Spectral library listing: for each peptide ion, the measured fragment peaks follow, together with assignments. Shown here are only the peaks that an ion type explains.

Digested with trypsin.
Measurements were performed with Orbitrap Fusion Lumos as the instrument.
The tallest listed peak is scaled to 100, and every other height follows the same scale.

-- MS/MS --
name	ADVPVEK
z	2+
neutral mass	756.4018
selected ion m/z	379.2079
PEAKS
102.055:16 (E immonium),129.102:79 (y1-H2O),130.086:58 (y1-NH3),147.112:100 (y1),159.076:25 (a2),169.060:4 (b2-H2O)
187.071:29 (b2),236.641:5 (y4++),258.144:33 (a3),276.155:30 (y2),375.222:12 (y3),472.275:65 (y4)
571.341:16 (y5),686.370:20 (y6)
Confidence: 99%

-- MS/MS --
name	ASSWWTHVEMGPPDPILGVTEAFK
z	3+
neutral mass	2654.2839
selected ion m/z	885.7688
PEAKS
104.053:5 (M immonium),110.071:8 (H immonium),120.080:7 (F immonium),127.087:18 (int(GP-CO)),129.102:8 (y1-H2O),130.086:5 (y1-NH3)
131.081:4 (a2),147.112:9 (y1),155.081:15 (int(GP)),159.077:6 (b2),159.091:32 (W immonium),183.149:37 (int(PI-CO))
185.092:4 (int(PD-CO)),211.143:14 (int(PI)),213.086:8 (int(PD)),228.097:4 (b3-H2O),231.096:6 (int(TE)),237.134:7 (int(HV))
239.114:7 (int(TH)),246.124:4 (int(SW-CO)),274.118:6 (int(SW)),294.180:23 (y2),302.133:12 (int(TEA)),310.139:56 (int(PPD))
324.227:6 (int(PIL)),338.183:6 (int(THV)),348.165:5 (int(HVE-H2O)),365.216:17 (y3),366.178:6 (int(HVE)),367.161:16 (int(GPPD))
381.250:8 (int(PILG)),414.174:4 (b4-H2O),423.223:6 (int(PDPI)),425.192:6 (int(WTH)),467.223:7 (int(THVE)),476.251:3 (y4-H2O)
480.317:4 (int(PILGV)),494.264:17 (y4),497.218:4 (int(HVEM)),524.259:7 (int(WTHV)),537.813:4 (y10++),577.303:6 (y5-H2O)
595.306:31 (y5),633.359:3 (int(PPDPIL)),694.379:10 (y6),751.398:85 (y7),838.364:27 (b7-H2O),856.372:27 (b7)
864.483:95 (y8),927.442:12 (a8),955.441:39 (b8),977.569:16 (y9),1066.478:6 (b9-H2O),1074.618:100 (y10)
1084.486:27 (b9),1189.636:13 (y11),1215.515:12 (b10),1254.536:7 (b11-H2O),1272.543:60 (b11),1286.696:55 (y12)
1383.749:61 (y13),1440.780:4 (y14),1581.666:9 (b14)
Confidence: 99%